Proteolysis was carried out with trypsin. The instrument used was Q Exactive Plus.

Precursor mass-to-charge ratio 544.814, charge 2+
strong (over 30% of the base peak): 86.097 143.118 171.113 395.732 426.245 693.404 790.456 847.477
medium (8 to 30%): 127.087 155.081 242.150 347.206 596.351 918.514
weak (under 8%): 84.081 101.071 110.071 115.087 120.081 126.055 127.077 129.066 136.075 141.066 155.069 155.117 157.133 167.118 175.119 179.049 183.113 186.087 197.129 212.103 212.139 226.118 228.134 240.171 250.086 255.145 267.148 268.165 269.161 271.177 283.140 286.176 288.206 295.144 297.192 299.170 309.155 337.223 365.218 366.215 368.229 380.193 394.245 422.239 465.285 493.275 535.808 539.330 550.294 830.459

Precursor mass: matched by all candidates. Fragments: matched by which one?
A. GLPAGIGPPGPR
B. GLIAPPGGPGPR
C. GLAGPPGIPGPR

(C)
Matched b and y ions stand at 7 for A, 4 for B and 15 for C.

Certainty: confident, 99%
Peak identities: imm L/I = 86.097; int(AG-CO) = 101.071; int(GP-CO) = 127.087; int(AG) = 129.066; a2 = 143.118; int(GP) = 155.081; b2 = 171.113; y1 = 175.119; int(AGP) = 226.118; b3 = 242.150; y2-NH3 = 255.145; int(PGI) = 268.165; a4 = 271.177; b4 = 299.170; int(GPPG) = 309.155; y7++ = 347.206; int(PPGI) = 365.218; y8++ = 395.732; int(PGIPG) = 422.239; y4 = 426.245; a6 = 465.285; b6 = 493.275; parent-H2O++ = 535.808; y5 = 539.330; b7 = 550.294; y6 = 596.351; y7 = 693.404; y8 = 790.456; y9-NH3 = 830.459; y9 = 847.477; y10 = 918.514